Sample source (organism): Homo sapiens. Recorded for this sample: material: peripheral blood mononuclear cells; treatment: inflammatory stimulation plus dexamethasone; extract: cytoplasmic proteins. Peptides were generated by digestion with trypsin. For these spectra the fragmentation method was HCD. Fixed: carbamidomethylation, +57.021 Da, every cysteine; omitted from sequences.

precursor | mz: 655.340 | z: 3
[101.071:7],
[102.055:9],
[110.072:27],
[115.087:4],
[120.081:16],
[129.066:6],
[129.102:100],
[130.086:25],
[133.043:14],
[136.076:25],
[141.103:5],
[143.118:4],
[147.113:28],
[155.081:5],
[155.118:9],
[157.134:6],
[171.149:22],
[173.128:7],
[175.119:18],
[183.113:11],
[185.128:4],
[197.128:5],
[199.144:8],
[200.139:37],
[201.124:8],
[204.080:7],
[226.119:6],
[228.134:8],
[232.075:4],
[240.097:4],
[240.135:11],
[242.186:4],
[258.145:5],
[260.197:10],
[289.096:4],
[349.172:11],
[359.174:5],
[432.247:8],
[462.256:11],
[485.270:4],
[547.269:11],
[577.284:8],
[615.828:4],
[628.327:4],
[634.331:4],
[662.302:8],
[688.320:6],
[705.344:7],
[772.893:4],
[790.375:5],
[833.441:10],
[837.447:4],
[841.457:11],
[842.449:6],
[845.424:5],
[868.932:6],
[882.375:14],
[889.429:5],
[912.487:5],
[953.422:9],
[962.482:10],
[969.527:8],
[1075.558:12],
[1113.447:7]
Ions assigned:
immonium Q: 101.07
immonium E: 102.06
y1-H2O: 129.10
y1-NH3: 130.09
y1: 147.11
a2: 200.14
b2: 228.13
y3: 349.17
y4: 462.26
b4: 485.27
y5: 577.28
y6-NH3: 688.32
y6: 705.34
b7: 790.38
y7: 833.44
y15++: 868.93
b8: 889.43
y8: 962.48
y9: 1075.56
Putative peptide: NLKESM[Oxidation]AVLEKQDISDK - 99%
Chemical formula: C82H142N22O31S; Monoisotopic mass: 1962.9932 Da; Share of listed intensity explained: 45%; Source protein: Calcium-binding protein 39 (CAB39, Q9Y376); Species: Homo sapiens